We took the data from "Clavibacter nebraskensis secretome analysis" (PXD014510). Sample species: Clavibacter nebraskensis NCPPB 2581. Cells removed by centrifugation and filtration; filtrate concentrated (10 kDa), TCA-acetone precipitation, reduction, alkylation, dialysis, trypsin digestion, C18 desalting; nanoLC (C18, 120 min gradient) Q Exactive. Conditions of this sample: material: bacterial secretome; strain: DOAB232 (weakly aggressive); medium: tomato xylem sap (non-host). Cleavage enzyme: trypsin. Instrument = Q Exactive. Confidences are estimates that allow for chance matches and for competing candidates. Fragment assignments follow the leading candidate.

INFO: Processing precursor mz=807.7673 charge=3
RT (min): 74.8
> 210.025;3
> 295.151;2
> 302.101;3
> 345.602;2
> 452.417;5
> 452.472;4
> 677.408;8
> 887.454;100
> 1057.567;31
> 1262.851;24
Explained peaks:
| m/z | ion |
|---|---|
| 887.454 | y9 |
| 1057.567 | y11 |
| 302.101 | b3 |
Peptide matches:
1) DADVVIPEVLAELGLPAGLADTSR (low, 60%)
2) something else (low, 40%)
Neutral mass: 2420.280 Da